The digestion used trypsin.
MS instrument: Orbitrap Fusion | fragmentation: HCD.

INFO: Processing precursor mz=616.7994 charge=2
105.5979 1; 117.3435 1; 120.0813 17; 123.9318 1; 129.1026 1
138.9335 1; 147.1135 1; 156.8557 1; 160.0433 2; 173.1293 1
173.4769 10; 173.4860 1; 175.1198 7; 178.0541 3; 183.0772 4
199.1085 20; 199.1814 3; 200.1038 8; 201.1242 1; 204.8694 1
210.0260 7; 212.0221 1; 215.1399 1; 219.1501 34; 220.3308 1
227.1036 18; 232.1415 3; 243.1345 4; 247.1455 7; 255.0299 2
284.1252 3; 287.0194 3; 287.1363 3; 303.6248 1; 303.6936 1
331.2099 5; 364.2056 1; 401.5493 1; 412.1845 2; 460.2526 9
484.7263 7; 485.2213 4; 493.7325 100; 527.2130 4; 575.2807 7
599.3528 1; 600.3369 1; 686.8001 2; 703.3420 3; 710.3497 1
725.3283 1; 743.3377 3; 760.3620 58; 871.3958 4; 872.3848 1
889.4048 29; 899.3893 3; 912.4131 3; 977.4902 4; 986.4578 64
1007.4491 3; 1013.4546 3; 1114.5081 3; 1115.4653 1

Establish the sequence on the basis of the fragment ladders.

The 2+ precursor ion, m/z 616.7994, has neutral mass 1231.584 Da.

The y series is read from the C-terminus and starts from water plus a proton (19.018):
y1 175.1198: +156.1020 = R
y2 232.1415: +57.0217 = G
y3 331.2099: +99.0684 = V
y4 460.2526: +129.0427 = E
y5 575.2807: +115.0281 = D
y6 703.3420: +128.0613 = Q
y7 760.3620: +57.0200 = G
y8 889.4048: +129.0428 = E
y9 986.4578: +97.0530 = P
Gap between the last y ion and the whole peptide (MH+): 246.13 = possibly F + V (order not shown)

Result: <246.13>PEGQDEVGR, incomplete where a mass is shown.

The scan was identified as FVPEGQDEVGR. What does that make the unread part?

The gap of 246.13 is FV, calculated 246.137.
Peptide mass: 1231.583 Da (calculated).

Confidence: confident
What each peak is: 120.08 -> immonium F, 175.12 -> y1, 199.11 -> int(PE-CO), 219.15 -> a2, 227.10 -> int(PE), 232.14 -> y2, 247.15 -> b2, 284.13 -> int(PEG), 331.21 -> y3, 412.18 -> int(PEGQ), 460.25 -> y4, 484.73 -> y9-H2O(2+), 485.22 -> y9-NH3(2+), 493.73 -> y9(2+), 527.21 -> int(PEGQD), 575.28 -> y5, 703.34 -> y6, 743.34 -> y7-NH3, 760.36 -> y7, 871.40 -> y8-H2O, 872.38 -> y8-NH3, 889.40 -> y8, 986.46 -> y9